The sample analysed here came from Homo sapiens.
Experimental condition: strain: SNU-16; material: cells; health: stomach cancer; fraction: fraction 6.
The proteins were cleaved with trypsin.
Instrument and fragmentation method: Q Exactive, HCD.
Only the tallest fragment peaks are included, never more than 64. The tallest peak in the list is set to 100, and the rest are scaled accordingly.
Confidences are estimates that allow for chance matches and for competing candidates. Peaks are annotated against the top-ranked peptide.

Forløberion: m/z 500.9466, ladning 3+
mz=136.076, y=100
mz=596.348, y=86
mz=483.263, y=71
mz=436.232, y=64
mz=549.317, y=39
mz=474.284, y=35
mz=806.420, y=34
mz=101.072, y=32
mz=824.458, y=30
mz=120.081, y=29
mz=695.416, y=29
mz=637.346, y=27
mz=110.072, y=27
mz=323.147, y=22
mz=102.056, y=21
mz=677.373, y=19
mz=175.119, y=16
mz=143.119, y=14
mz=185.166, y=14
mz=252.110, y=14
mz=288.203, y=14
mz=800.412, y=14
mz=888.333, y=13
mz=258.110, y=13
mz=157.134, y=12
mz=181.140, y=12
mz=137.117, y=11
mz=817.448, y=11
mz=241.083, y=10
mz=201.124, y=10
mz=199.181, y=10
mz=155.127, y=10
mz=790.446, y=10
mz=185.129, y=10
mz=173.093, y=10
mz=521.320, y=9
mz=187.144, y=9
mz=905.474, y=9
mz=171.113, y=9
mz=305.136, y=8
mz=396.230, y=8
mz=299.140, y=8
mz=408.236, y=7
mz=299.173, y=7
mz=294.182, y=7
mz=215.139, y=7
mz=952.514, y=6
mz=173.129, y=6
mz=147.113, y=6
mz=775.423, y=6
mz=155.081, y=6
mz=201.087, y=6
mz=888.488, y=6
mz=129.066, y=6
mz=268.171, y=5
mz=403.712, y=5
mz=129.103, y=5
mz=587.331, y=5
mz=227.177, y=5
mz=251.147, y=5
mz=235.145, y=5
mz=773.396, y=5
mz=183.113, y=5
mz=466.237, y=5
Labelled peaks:
  101.072 immonium Q
  102.056 immonium E
  110.072 immonium H
  157.134 internal-AL-CO
  173.129 internal-IS-CO
  181.140 y1
  183.113 internal-IS-H2O
  185.129 internal-AL
  199.181 internal-LI-CO
  201.124 internal-IS
  227.177 internal-LI
  251.147 y2-NH3
  252.110 b2
  258.110 internal-QE
  268.171 y2
  299.173 internal-NAL
  305.136 b3-H2O
  323.147 b3
  396.230 y3
  403.712 b7(2+)
  408.236 a4
  436.232 b4
  466.237 y4-NH3
  483.263 y4
  521.320 a5
  549.317 b5
  596.348 y5
  677.373 b6
  695.416 y6
  806.420 b7
  824.458 y7
  952.514 y8
Likeliest peptide: HNALIQEVISQSR(+6.02)
Estimated confidence: high, 99%
Modified residues: a heavy SILAC label on R13 | Formula: C57[13C]6H107N21O21 | Precursor error: +1.9 ppm | Explained intensity: 59% | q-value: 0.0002 | Species: Homo sapiens